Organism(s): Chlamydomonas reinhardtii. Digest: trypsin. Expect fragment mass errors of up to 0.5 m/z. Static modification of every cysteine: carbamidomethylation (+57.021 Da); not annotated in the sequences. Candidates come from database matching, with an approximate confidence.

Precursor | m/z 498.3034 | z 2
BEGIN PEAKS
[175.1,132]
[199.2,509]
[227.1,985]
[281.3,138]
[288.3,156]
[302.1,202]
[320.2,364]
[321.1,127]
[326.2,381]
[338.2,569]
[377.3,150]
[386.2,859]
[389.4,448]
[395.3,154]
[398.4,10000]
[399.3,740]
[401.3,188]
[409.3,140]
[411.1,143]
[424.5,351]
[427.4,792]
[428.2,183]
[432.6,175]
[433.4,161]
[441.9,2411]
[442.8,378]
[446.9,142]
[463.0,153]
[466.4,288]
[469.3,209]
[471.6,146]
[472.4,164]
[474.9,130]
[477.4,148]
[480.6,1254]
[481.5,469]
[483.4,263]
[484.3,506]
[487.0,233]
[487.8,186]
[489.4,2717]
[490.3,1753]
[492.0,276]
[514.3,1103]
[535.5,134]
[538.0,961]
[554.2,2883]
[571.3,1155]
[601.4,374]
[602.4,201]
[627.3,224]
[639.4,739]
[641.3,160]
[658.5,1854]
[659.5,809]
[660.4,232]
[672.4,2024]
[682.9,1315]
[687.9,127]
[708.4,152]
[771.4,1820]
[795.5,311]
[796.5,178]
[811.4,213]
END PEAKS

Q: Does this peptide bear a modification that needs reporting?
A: Negative.

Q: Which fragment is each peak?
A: 514.3 = y4 | 601.4 = y5 | 658.5 = y6 | 795.5 = y7 | 398.4 = y7++ | 441.9 = y8++ | 338.2 = b3 | 320.2 = b3-H2O | 489.4 = precursor-H2O++ | 659.5 = y6 13C | 796.5 = y7 13C

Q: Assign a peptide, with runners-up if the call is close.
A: ISHGSLILR (prob. 99%)

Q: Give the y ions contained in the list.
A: y4, y5, y6, y7 and y8.

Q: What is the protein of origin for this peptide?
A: Proton pump-interactor 1 (CHLRE_03g194350v5, A0A2K3DYI3), residues 179 to 187.

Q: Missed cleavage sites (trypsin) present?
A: None.

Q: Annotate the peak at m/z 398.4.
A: That peak, m/z 398.4, is y7++: the last 7 residues (HGSLILR), charge 2+.